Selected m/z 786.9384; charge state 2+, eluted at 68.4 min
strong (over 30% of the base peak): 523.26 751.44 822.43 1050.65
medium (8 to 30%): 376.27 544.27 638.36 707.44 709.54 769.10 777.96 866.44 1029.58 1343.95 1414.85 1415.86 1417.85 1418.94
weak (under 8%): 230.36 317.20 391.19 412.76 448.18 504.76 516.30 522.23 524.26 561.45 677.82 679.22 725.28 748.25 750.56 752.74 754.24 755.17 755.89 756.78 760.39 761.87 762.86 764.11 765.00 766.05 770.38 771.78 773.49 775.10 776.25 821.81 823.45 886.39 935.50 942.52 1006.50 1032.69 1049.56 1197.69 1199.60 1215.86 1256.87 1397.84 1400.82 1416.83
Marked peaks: y1 +K[+229.1629] 376.27 | y2 +F 523.26 | y3 +D 638.36 | y4 +L 751.44 | y5 +D 866.44 | y6 +Y 1029.58 | y7 +K[+42.0106] 1199.60 | b1 +[+229.1629]-S 317.20 | b3 +GK[+42.0106] 544.27 | b4 +Y 707.44 | b5 +D 822.43 | b6 +L 935.50 | b7 +D 1050.65 | b8 +F 1197.69 | a3 516.30 | p-H2O^2 777.96 | y2 iso1 524.26 | b5 iso1 823.45
Best candidate: [+229.1629]-SGK[+42.0106]YDLDFK[+229.1629] (very high, 99%)
Modifications: a TMT 6/10/11-plex tag on the N-terminus, acetylation on K3 and a TMT 6/10/11-plex tag on K9
Chemical formula: C67[13C]8H115N13[15N]2O21
Mass error: +1.4 ppm
Share of listed intensity explained: 64%
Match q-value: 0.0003
Species: Homo sapiens

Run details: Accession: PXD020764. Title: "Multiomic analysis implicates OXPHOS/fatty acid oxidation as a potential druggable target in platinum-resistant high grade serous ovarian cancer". Source species: Homo sapiens. Experimental condition: material: cells; health: high grade serous ovarian cancer; extract: acetyl-lysine peptide enrichment (acetylome); multiplexed conditions: cell line pairs (platinum-sensitive and resistant), carboplatin 8 h, 24 h or vehicle, plus bridge channel. The digestion used trypsin. The mass spectrometer used was Orbitrap Fusion, with CID as the fragmentation method. Fragments were measured at unit resolution, so match them within 0.5 m/z.